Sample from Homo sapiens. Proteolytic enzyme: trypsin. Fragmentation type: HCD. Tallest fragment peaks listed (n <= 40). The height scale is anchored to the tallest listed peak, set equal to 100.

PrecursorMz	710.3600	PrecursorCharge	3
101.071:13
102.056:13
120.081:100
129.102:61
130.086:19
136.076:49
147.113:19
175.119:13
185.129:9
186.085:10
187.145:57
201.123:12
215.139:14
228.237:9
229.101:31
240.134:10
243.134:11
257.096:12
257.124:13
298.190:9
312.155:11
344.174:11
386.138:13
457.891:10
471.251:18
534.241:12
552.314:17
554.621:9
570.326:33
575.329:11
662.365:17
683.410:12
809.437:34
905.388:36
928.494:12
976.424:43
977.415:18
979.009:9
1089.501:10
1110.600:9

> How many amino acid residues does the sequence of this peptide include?
It has 18 residues.

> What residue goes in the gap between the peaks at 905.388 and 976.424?
With a residue mass of 71.037, alanine (A) matches the gap of 71.036.

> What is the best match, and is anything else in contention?
TIQQVIEDIIANQEEEEK (very strong, 99%)

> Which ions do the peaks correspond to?
imm Q = 101.07, imm E = 102.06, y1-H2O = 129.10, y1-NH3 = 130.09, y1 = 147.11, a2 = 187.15, b2 = 215.14, y4 = 534.24, b5-H2O = 552.31, b5 = 570.33, b6 = 683.41, y7 = 905.39, y8 = 976.42, y9 = 1089.50

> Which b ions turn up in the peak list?
b2, b5 and b6.

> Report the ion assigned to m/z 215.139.
m/z 215.139 is due to b2, that is, the first 2 residues (TI), charge 1+.